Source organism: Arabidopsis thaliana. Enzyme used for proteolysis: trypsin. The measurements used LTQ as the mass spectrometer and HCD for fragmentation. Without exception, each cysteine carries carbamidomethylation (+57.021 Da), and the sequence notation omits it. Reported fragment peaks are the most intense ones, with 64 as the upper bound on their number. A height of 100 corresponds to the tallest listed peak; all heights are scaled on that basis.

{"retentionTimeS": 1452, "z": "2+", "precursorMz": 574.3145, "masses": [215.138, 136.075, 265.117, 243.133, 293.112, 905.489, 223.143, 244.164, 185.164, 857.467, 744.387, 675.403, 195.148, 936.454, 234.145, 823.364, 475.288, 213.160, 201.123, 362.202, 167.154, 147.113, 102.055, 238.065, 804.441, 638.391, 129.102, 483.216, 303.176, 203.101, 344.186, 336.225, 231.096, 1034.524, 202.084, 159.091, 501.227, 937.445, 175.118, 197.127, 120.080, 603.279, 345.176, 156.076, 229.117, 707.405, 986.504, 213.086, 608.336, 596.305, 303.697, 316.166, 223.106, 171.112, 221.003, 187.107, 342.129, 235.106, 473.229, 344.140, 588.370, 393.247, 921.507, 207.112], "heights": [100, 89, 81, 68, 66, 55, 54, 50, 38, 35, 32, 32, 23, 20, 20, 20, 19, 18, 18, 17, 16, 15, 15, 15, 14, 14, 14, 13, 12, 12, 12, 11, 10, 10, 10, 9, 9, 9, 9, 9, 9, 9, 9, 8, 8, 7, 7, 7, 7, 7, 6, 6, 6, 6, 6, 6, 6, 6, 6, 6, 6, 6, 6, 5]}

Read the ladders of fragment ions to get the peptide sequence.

At charge 2+, a precursor m/z of 574.3145 gives a neutral mass of 1146.614 Da.

The y ladder begins at 19.018 (water plus a proton) and is read from the C-terminus:
y1 147.113: +128.095 = K
y2 234.145: +87.032 = S
y3 362.202: +128.057 = Q
y4 475.288: +113.086 = L/I
y5 588.370: +113.082 = L/I
y6 675.403: +87.033 = S
y7 804.441: +129.038 = E
y8 905.489: +101.048 = T
y9 1034.524: +129.035 = E
From the last y ion up to MH+: 113.10 = L/I

Take a proton (1.007) as the start and read the b series from the N-terminus:
b2 243.133: +242.126 = a gap that could be E + L/I, or K + N
b3 344.186: +101.053 = T
b4 473.229: +129.043 = E

Match = LETESLLQSK, mass (calc.) = 1146.613 Da. The ladders do not distinguish L from I.

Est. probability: 0.99
Assignments: y1 (147.113), y2 (234.145), y3 (362.202), y4 (475.288), y5 (588.370), y6 (675.403), y7 (804.441), y8 (905.489), y9 (1034.524), b2 (243.133), b3 (344.186), b4 (473.229), y1-18 (129.102), y3-17 (345.176), a2 (215.138), imm E (102.055)